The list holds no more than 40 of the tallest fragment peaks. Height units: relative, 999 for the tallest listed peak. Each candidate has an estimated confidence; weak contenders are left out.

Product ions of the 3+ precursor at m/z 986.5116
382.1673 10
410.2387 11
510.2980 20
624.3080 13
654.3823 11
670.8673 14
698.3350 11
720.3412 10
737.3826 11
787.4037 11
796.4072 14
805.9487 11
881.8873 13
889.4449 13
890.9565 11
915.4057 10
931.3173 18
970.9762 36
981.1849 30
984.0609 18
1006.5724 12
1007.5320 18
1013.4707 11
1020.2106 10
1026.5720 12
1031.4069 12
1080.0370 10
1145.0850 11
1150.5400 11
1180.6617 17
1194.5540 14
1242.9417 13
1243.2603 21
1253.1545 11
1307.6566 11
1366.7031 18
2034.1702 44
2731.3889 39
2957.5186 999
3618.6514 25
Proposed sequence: NLVKTNC(+57.02)DLYEKLGEYGFQNAILVR (low)
Peak labels:
m/z 787.4037: b13-H2O^2
m/z 796.4072: b13^2
m/z 889.4449: b15^2
m/z 970.9762: b16^2
m/z 1180.6617: y10
m/z 1307.6566: y22-NH3^2
m/z 1366.7031: y12
m/z 2957.5186: p

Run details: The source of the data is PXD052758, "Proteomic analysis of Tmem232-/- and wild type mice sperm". The analysed material came from Mus musculus. Digestion was done with trypsin. Instrument = timsTOF Pro. The peak lists were processed by MaxQuant, which moves fragments of known charge to their 1+ m/z.